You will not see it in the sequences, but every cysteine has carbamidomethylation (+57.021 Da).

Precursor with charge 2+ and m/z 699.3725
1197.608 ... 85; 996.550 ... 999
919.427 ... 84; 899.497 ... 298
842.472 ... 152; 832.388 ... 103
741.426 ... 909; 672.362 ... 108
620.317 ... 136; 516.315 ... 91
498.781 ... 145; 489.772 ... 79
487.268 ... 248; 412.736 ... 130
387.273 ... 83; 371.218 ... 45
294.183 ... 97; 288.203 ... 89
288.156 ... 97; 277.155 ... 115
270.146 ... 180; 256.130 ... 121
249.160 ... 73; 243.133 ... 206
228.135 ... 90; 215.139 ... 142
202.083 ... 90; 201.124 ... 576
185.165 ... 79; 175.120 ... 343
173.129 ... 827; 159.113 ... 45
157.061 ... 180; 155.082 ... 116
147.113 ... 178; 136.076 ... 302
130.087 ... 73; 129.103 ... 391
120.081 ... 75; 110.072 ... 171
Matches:
1) SLSNPGTPQEVLR (confidence 0.99)
Modifications: none | Chemical formula: C59H100N18O21 | Calculated monoisotopic mass: 1396.7310 Da | Precursor mass error: -0.4 ppm | Backbone bonds with an ion: 10 of 12 | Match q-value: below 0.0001 | Precursor neutral mass: 1396.730 Da | Stretches of unproven order: S1-L2, P8-Q9
Matched peaks: y1 (175.120); y2 (288.203); y3 (387.273); y4 (516.315); y6 (741.426); y6²⁺ (371.218); y7 (842.472); y8 (899.497); y9 (996.550); y9²⁺ (498.781); b2 (201.124); b3 (288.156); y7-H2O²⁺ (412.736); y9-H2O²⁺ (489.772); b3-H2O (270.146); a2 (173.129); internal PG (155.082); internal SN (202.083); internal PGT (256.130)

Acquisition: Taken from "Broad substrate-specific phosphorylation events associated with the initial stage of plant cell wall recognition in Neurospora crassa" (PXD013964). The analysed material came from Neurospora crassa. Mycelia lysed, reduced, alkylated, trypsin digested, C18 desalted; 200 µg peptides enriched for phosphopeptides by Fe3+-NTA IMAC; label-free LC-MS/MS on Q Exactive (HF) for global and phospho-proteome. Sample details: strain: FGSC 2489; genotype: wild type; medium: Vogel's salts, pre-grown on 2% sucrose; treatment: D-xylose; dose: 2 mM; time: 2 minute. Proteins were digested with trypsin.